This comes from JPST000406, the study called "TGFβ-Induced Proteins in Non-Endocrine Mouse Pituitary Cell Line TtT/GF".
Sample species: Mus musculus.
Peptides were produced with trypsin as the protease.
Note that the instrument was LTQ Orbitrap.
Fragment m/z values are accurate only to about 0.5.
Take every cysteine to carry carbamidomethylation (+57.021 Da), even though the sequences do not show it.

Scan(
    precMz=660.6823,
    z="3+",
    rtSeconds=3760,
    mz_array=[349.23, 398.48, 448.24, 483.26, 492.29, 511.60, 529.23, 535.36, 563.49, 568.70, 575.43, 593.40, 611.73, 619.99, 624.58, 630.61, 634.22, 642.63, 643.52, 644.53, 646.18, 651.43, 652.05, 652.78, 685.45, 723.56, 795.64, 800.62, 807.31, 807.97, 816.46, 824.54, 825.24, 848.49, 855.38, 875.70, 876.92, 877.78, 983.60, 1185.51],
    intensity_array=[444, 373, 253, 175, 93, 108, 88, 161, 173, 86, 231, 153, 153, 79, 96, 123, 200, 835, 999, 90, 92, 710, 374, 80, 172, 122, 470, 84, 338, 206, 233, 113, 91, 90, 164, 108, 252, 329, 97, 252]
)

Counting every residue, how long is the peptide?
A total of 18 residues.

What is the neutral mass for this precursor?
1979.025 Da; that is (m/z − 1.00728) times 3.

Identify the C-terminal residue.
Arginine [R].

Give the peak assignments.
{"349.23": "y3 +PAR[Label:13C(6)]", "448.24": "y4 +V", "535.36": "y5 +S", "795.64": "y7 +PY", "398.48": "y7^2+", "563.49": "y10^2+ +QSD", "619.99": "y11^2+ +L", "685.45": "y12^2+ +M", "483.26": "b5", "855.38": "b8 +QML", "983.60": "b9 +Q", "492.29": "b9^2+", "1185.51": "b11 +SD", "723.56": "b13^2+ +PY", "816.46": "b15^2+ +SV", "807.31": "b15-H2O^2+", "593.40": "b11^2+ or b6-H2O"}

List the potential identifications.
LVQAAQMLQSDPYSVPAR[Label:13C(6)], probability 99%

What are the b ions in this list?
b5, b8, b9, b11, b13 and b15.

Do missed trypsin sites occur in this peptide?
Missed cleavages: none.

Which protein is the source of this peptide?
Vinculin (Vcl, Q64727), residues 88 to 105.